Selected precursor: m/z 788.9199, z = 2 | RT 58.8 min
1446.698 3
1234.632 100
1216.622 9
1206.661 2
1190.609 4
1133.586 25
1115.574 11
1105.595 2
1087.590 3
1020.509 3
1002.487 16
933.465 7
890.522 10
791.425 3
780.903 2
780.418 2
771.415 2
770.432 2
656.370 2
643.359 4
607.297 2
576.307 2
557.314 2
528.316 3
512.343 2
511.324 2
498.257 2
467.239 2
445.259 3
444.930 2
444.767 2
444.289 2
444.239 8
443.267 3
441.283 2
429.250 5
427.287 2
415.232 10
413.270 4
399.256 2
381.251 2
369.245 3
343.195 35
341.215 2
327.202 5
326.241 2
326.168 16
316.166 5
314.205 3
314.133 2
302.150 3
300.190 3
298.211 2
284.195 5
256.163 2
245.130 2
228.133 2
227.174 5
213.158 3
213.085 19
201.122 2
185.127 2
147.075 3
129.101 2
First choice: YRPISSSAASITPDL-(amid) (90%)
Modifications: amidation on the C-terminus
Molecular formula: C69H113N19O23
Monoisotopic mass: 1575.8257 Da
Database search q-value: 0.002
Source protein: Secreted protein (nssp-45, Q7YX82)
Organism: Caenorhabditis elegans
Observed mass: 1575.825 Da
Order taken from the database: Y1-A9, P13-D14
Identified fragments:
1446.698 3 [b14]
1234.632 100 [b12]
1216.622 9 [b12-H2O]
1206.661 2 [unassigned]
1190.609 4 [unassigned]
1133.586 25 [b11]
1115.574 11 [b11-H2O]
1105.595 2 [a11]
1087.590 3 [unassigned]
1020.509 3 [b10]
1002.487 16 [b10-H2O]
933.465 7 [b9]
890.522 10 [unassigned]
791.425 3 [unassigned]
780.903 2 [unassigned]
780.418 2 [unassigned]
771.415 2 [unassigned]
770.432 2 [unassigned]
656.370 2 [unassigned]
643.359 4 [unassigned]
607.297 2 [unassigned]
576.307 2 [unassigned]
557.314 2 [y5]
528.316 3 [unassigned]
512.343 2 [unassigned]
511.324 2 [unassigned]
498.257 2 [unassigned]
467.239 2 [b9(2+)]
445.259 3 [unassigned]
444.930 2 [unassigned]
444.767 2 [unassigned]
444.289 2 [unassigned]
444.239 8 [y4]
443.267 3 [unassigned]
441.283 2 [unassigned]
429.250 5 [unassigned]
427.287 2 [unassigned]
415.232 10 [unassigned]
413.270 4 [unassigned]
399.256 2 [unassigned]
381.251 2 [unassigned]
369.245 3 [unassigned]
343.195 35 [y3]
341.215 2 [unassigned]
327.202 5 [unassigned]
326.241 2 [unassigned]
326.168 16 [unassigned]
316.166 5 [unassigned]
314.205 3 [unassigned]
314.133 2 [internal TPD]
302.150 3 [unassigned]
300.190 3 [unassigned]
298.211 2 [unassigned]
284.195 5 [unassigned]
256.163 2 [unassigned]
245.130 2 [unassigned]
228.133 2 [y2-H2O]
227.174 5 [unassigned]
213.158 3 [unassigned]
213.085 19 [internal PD]
201.122 2 [internal IS]
185.127 2 [unassigned]
147.075 3 [unassigned]
129.101 2 [unassigned]

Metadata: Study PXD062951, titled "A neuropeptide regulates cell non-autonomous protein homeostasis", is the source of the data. The sample was obtained from Caenorhabditis elegans. Sample conditions: material: whole worms (adult hermaphrodites); time: day 2 of adulthood; medium: liquid culture with E. coli OP50; extract: methanol/water/acetic acid peptide extract, delipidated, size-excluded, C18 desalted. These are peptides measured without any protease digest. The peptides were measured on Q Exactive.